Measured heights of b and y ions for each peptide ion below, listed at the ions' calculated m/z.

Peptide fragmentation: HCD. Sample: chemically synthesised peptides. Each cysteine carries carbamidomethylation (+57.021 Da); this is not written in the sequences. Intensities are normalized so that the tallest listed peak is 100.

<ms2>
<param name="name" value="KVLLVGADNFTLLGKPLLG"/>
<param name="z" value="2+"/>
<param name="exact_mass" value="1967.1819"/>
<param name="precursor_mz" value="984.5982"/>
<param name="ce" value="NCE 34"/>
<mass>189.1234 228.1707 302.2074 341.2547 399.2602 454.3388 527.3552 529.3057 553.4072 579.8295 584.3766 610.4286 681.4658 697.4607 796.4927 810.5447 833.9982 910.5356 911.5924 1057.6040 1158.6517 1172.7037 1271.7358 1287.7307 1384.8198 1415.7893 1441.8413 1514.8577</mass>
<intensity>19 19 10 36 100 36 27 3 46 4 31 9 11 20 11 7 4 10 10 11 14 7 19 3 11 13 4 3</intensity>
<annotation>"y2" "b2" "y3" "b3" "y4" "b4" "y5" "b10++" "b5" "b11++" "y6" "b6" "b7" "y7" "b8" "y8" "b16++" "b9" "y9" "b10" "b11" "y11" "b12" "y12" "b13" "y14" "b14" "y15"</annotation>
</ms2>

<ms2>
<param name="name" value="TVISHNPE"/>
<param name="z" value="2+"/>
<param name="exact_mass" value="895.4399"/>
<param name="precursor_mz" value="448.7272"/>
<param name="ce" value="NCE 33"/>
<mass>148.0604 201.1234 245.1132 348.6692 359.1561 496.2150 538.2984 583.2471 652.3413 696.3311 795.3995</mass>
<intensity>4 100 61 6 37 29 2 43 14 71 6</intensity>
<annotation>"y1" "b2" "y2" "y6++" "y3" "y4" "b5" "y5" "b6" "y6" "y7"</annotation>
</ms2>

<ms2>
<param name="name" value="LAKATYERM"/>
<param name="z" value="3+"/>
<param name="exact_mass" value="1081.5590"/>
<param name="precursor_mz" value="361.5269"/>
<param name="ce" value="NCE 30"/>
<mass>150.0583 185.1284 306.1594 384.2605 435.2020 449.7262 485.2448 485.3082 598.2654 699.3130 770.3502 898.4451</mass>
<intensity>2 6 11 2 29 20 11 2 25 35 100 2</intensity>
<annotation>"y1" "b2" "y2" "b4" "y3" "y7++" "y8++" "b5" "y4" "y5" "y6" "y7"</annotation>
</ms2>

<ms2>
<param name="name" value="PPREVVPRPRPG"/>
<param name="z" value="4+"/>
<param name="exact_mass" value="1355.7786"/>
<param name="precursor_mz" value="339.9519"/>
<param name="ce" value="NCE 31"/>
<mass>173.0921 340.2036 388.2267 389.7378 420.5826 426.2459 439.2720 503.7932 582.3470</mass>
<intensity>3 6 2 1 100 7 3 5 1</intensity>
<annotation>"y2" "y6++" "b7++" "y7++" "y11+++" "y4" "y8++" "y9++" "y5"</annotation>
</ms2>

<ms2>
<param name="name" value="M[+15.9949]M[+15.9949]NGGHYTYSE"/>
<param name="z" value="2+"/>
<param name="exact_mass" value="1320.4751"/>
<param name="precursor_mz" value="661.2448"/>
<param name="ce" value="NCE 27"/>
<mass>148.0604 235.0925 295.0781 330.6151 398.1558 409.1210 412.1467 462.6706 499.2035 523.1639 544.2022 587.7183 660.2228 662.2668 799.3257 823.2862 856.3472 913.3687 924.3339 1027.4116 1087.3972 1174.4470</mass>
<intensity>35 100 24 4 26 8 13 53 5 4 24 29 19 5 4 21 4 13 30 34 29 13</intensity>
<annotation>"y1" "y2" "b2" "b6++" "y3" "b3" "b7++" "b8++" "y4" "b5" "b9++" "b10++" "b6" "y5" "y6" "b7" "y7" "y8" "b8" "y9" "b9" "y10"</annotation>
</ms2>

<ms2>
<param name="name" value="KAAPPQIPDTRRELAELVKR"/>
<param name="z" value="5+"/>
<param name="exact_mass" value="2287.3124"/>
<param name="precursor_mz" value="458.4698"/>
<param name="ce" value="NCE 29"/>
<mass>175.1190 200.1394 233.1446 258.1868 271.1765 297.1739 303.2139 368.2292 402.2823 457.6124 465.2820 495.9547 515.3664 528.3057 566.0003 591.9917 593.3406 608.6865 629.6864 641.0374 673.3884 685.9150 705.4075 706.4246 791.9548</mass>
<intensity>11 1 3 3 10 4 4 16 3 57 7 2 1 100 36 4 15 25 6 33 11 2 1 1 1</intensity>
<annotation>"y1" "b2" "b5++" "y4++" "b3" "b6++" "y2" "b4" "y3" "y11+++" "b5" "y12+++" "y4" "y13+++" "y14+++" "b16+++" "b6" "y15+++" "b17+++" "y16+++" "y17+++" "y11++" "b19+++" "b7" "y13++"</annotation>
</ms2>

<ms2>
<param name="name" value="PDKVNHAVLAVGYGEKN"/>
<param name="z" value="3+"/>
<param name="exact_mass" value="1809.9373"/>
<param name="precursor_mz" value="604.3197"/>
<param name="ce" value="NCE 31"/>
<mass>133.0608 213.0870 261.1557 305.6452 341.1819 346.1797 381.6983 383.6901 390.1983 431.2325 440.2504 447.2198 487.7745 523.2931 554.2933 572.8273 601.3380 610.2831 667.3046 682.8697 686.3544 691.3522 711.3804 735.8886 762.3893 766.3730 775.9017 799.9361 837.4101 839.9492 857.4496 861.4577 950.4942 974.5418 1045.5789 1049.5626 1120.5997 1144.6473 1201.6688</mass>
<intensity>13 17 27 3 4 15 100 4 5 97 3 20 60 86 3 27 16 18 79 6 2 7 8 4 11 38 6 7 40 2 13 11 38 6 12 19 5 3 4</intensity>
<annotation>"y1" "b2" "y2" "y5++" "b3" "b6++" "b7++" "y7++" "y3" "b8++" "b4" "y4" "b9++" "b10++" "b5" "b11++" "b12++" "y5" "y6" "b13++" "y13++" "b6" "b14++" "y14++" "b7" "y7" "b15++" "y15++" "y8" "b16++" "y16++" "b8" "y9" "b9" "b10" "y10" "y11" "b11" "b12"</annotation>
</ms2>

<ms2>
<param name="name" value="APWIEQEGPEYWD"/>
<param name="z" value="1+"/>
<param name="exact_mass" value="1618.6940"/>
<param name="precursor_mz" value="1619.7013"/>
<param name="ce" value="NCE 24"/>
<mass>709.2828 725.3617 766.3043 854.4043 895.3469 911.4258 1023.4054 1137.5211 1152.4480 1265.5321 1300.5845 1451.6113 1486.6637</mass>
<intensity>14 29 13 96 21 52 31 35 12 15 100 12 68</intensity>
<annotation>"y5" "b6" "y6" "b7" "y7" "b8" "y8" "b10" "y9" "y10" "b11" "y11" "b12"</annotation>
</ms2>

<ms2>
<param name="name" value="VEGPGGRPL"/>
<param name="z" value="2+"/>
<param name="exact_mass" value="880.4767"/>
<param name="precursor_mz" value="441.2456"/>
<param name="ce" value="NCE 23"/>
<mass>229.1183 229.1547 286.1397 298.6794 327.1901 391.7114 442.2773 499.2987 596.3515 653.3729 782.4155</mass>
<intensity>43 2 10 24 48 5 5 12 17 100 11</intensity>
<annotation>"b2" "y2" "b3" "y6++" "y7++" "y8++" "y4" "y5" "y6" "y7" "y8"</annotation>
</ms2>

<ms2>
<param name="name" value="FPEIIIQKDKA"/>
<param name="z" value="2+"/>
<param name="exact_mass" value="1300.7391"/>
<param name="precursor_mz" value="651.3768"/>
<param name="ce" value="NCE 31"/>
<mass>218.1499 245.1284 333.1768 374.1711 408.2529 461.2718 464.7949 487.2551 529.3162 577.8426 589.3304 600.3392 606.8530 702.4145 713.4232 815.4985 841.4818 928.5826 1057.6252 1084.6038 1154.6780</mass>
<intensity>23 26 9 39 3 14 3 20 5 100 16 10 19 31 7 41 5 25 32 9 7</intensity>
<annotation>"y2" "b2" "y3" "b3" "y7++" "y4" "y8++" "b4" "y9++" "y10++" "y5" "b5" "b10++" "y6" "b6" "y7" "b7" "y8" "y9" "b9" "y10"</annotation>
</ms2>